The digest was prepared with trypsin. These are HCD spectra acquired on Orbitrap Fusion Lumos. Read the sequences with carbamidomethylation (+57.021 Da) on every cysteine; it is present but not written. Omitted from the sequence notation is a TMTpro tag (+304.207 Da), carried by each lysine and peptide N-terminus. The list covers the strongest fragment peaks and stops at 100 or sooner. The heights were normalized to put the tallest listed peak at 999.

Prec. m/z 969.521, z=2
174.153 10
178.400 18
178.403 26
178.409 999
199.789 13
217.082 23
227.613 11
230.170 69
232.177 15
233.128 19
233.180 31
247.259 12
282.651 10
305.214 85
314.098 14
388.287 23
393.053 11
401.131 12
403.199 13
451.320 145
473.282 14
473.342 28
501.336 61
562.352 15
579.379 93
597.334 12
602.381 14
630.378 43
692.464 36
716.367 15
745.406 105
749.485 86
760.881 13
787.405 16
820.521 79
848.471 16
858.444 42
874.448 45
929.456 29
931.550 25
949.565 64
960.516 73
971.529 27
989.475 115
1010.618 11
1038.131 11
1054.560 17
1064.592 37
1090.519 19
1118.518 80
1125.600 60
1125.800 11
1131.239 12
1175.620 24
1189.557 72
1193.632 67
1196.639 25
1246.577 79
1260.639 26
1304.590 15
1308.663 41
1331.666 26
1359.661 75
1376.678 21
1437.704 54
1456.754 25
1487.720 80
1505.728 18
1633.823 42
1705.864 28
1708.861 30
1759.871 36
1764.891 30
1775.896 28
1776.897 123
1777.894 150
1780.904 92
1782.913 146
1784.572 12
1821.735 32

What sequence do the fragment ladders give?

The precursor sits at m/z 969.521 with charge 2+, so the neutral mass is 1937.027 Da.

Beginning at water plus a proton (19.018), read the y ions from the C-terminus:
y1 451.320: +432.302 = K(+304.21)
y2 579.379: +128.059 = Q
y3 692.464: +113.085 = L/I
y4 749.485: +57.021 = G
y5 820.521: +71.036 = A
y6 949.565: +129.044 = E
y7 1064.592: +115.027 = D
y8 1193.632: +129.040 = E
y9 1308.663: +115.031 = D
y10 1437.704: +129.041 = E
Gap from the last y ion to MH+: 500.33 = perhaps P + V, after taking off the terminal +304.21 (order unknown)

b series, N-terminal end first, starting from the mass of a proton (1.007):
b2 501.336: +500.329 = perhaps P + V, after taking off the terminal +304.21 (order unknown)
b3 630.378: +129.042 = E
b4 745.406: +115.028 = D
b5 874.448: +129.042 = E
b6 989.475: +115.027 = D
b7 1118.518: +129.043 = E
b8 1189.557: +71.039 = A
b9 1246.577: +57.020 = G
b10 1359.661: +113.084 = L/I
b11 1487.720: +128.059 = Q
Remaining mass between the last b ion and MH+ - H2O: 432.30 = K(+304.21)

Putting the steps together: [gap 500.329]EDEDEAGLQK. This is not a full sequence. Read L as L or I.

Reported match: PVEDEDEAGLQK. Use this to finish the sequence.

500.329 = (+304.21)-PV (calculated 500.328)
Whole peptide: calculated 1937.024 Da, measured 1937.027.

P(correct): 99%
Assignments: whole tag (305.214), y1 (451.320), a2 (473.342), b2 (501.336), y2-NH3 (562.352), y2 (579.379), a3 (602.381), b3 (630.378), y3 (692.464), b4 (745.406), y4 (749.485), y5 (820.521), b5 (874.448), y6-H2O (931.550), y6 (949.565), precursor-H2O++ (960.516), b6 (989.475), y7 (1064.592), a7 (1090.519), b7 (1118.518), y8-H2O (1175.620), b8 (1189.557), y8 (1193.632), b9 (1246.577), y9 (1308.663), a10 (1331.666), b10 (1359.661), y10 (1437.704), b11 (1487.720)